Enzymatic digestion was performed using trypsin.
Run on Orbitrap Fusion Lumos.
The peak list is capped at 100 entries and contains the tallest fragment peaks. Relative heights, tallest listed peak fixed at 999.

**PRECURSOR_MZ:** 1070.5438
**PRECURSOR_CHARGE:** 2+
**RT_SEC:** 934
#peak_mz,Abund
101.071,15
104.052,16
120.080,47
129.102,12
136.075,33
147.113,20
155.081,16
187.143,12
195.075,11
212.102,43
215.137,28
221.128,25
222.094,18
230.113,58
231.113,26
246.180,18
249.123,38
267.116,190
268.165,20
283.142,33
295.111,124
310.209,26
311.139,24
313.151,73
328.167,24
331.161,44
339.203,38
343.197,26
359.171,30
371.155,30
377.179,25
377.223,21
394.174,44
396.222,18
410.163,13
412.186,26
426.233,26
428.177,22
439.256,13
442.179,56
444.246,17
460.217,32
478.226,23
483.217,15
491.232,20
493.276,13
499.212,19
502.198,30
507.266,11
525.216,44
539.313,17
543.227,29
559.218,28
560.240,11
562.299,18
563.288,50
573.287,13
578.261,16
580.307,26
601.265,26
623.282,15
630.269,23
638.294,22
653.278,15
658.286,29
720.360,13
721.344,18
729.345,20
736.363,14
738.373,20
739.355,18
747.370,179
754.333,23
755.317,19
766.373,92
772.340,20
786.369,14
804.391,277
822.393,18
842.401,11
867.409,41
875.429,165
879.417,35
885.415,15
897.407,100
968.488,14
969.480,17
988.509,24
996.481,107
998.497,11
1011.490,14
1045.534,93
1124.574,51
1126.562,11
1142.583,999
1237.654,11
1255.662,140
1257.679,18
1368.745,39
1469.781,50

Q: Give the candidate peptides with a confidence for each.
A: MYFTQTLLPGLAGPSGEMVK
Conf.: 99%

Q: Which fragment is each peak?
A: 147.113 [y1]; 246.180 [y2]; 377.223 [y3]; 563.288 [y5]; 747.370 [y7]; 804.391 [y8]; 875.429 [y9]; 988.509 [y10]; 1045.534 [y11]; 1142.583 [y12]; 1255.662 [y13]; 1368.745 [y14]; 1469.781 [y15]; 295.111 [b2]; 442.179 [b3]; 543.227 [b4]; 772.340 [b6]; 885.415 [b7]; 998.497 [b8]; 129.102 [y1-H2O]; 786.369 [y8-H2O]; 1124.574 [y12-H2O]; 1237.654 [y13-H2O]; 525.216 [b4-H2O]; 653.278 [b5-H2O]; 754.333 [b6-H2O]; 755.317 [b6-NH3]; 867.409 [b7-H2O]; 267.116 [a2]; 155.081 [int PG]; 187.143 [int TL-CO]; 212.102 [int TQ-H2O]; 215.137 [int TL]; 221.128 [int FT-CO]; 230.113 [int TQ]; 231.113 [int FT-H2O]; 249.123 [int FT]; 268.165 [int LPG]; 283.142 [int YF-CO]; 311.139 [int YF]; 313.151 [int AGPS]; 331.161 [int TQT]; 339.203 [int PGLA]; 343.197 [int QTL]; 359.171 [int FTQ-H2O]; 371.155 [int PSGE]; 377.179 [int FTQ]; 394.174 [int YFT-H2O]; 396.222 [int PGLAG]; 412.186 [int YFT]; 444.246 [int TQTL]; 478.226 [int FTQT]; 493.276 [int PGLAGP]; 502.198 [int PSGEM]; 601.265 [int PSGEMV]; 101.071 [imm. Q]; 104.052 [imm. M]; 120.080 [imm. F]; 136.075 [imm. Y]